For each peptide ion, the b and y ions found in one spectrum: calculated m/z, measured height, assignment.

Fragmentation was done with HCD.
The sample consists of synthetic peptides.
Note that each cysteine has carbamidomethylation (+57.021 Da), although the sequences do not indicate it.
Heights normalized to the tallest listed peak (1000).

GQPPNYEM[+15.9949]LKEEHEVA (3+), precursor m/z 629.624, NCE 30
186.087: 592 b2, 189.123: 85 y2
283.140: 18 b3, 318.166: 14 y3
455.225: 53 y4, 477.748: 6 y8 2+
551.266: 11 y9 2+, 584.267: 24 y5
615.787: 14 y10 2+, 697.319: 14 y11 2+
713.310: 27 y6, 716.824: 11 b12 2+
754.340: 31 y12 2+, 785.354: 7 b13 2+
802.867: 237 y13 2+, 841.405: 19 y7
851.393: 1000 y14 2+, 954.489: 12 y8
1101.525: 8 y9, 1393.630: 9 y11

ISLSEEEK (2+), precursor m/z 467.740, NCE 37
147.113: 308 y1, 201.123: 689 b2
276.155: 616 y2, 367.682: 4 y6 2+
405.198: 362 y3, 534.241: 280 y4
621.273: 1000 y5, 734.357: 493 y6
821.389: 985 y7

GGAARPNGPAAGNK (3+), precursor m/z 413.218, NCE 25
115.050: 130 b2, 147.113: 50 y1
186.087: 87 b3, 195.111: 11 y4 2+
207.116: 16 b5 2+, 255.643: 16 b6 2+
257.124: 16 b4, 261.156: 43 y2
279.156: 354 y6 2+, 307.666: 54 y7 2+
312.664: 23 b7 2+, 318.177: 124 y3
341.175: 37 b8 2+, 389.214: 266 y4
389.701: 26 b9 2+, 413.226: 90 b5
425.220: 26 b10 2+, 460.251: 291 y5
460.738: 8 b11 2+, 489.249: 8 b12 2+
491.265: 176 y10 2+, 510.278: 20 b6
526.783: 1000 y11 2+, 557.304: 129 y6
562.302: 803 y12 2+, 590.813: 47 y13 2+
614.326: 58 y7, 624.321: 125 b7
681.343: 172 b8, 728.369: 13 y8
825.421: 57 y9, 849.433: 8 b10
977.491: 21 b12

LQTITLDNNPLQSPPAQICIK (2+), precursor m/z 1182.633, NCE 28
147.113: 36 y1, 242.150: 73 b2
260.197: 33 y2, 343.198: 101 b3
420.228: 220 y3, 456.282: 31 b4
533.312: 122 y4, 557.329: 53 b5
661.370: 76 y5, 670.413: 40 b6
732.407: 27 y6, 785.440: 41 b7
829.460: 98 y7, 899.483: 32 b8
926.513: 1000 y8, 1013.526: 624 b9
1013.545: 624 y9, 1141.603: 77 y10
1351.722: 435 b12, 1351.740: 435 y12
1438.754: 80 b13, 1465.783: 48 y13
1579.826: 65 y14, 1694.853: 84 y15
1807.937: 43 y16, 1908.985: 32 y17

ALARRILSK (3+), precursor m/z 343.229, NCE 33
147.113: 273 y1, 185.128: 287 b2
234.145: 257 y2, 284.688: 1000 b5 2+
341.230: 327 b6 2+, 347.229: 50 y3
397.772: 325 b7 2+, 422.280: 155 y7 2+
441.288: 306 b8 2+, 478.822: 234 y8 2+
568.368: 83 b5, 616.414: 30 y5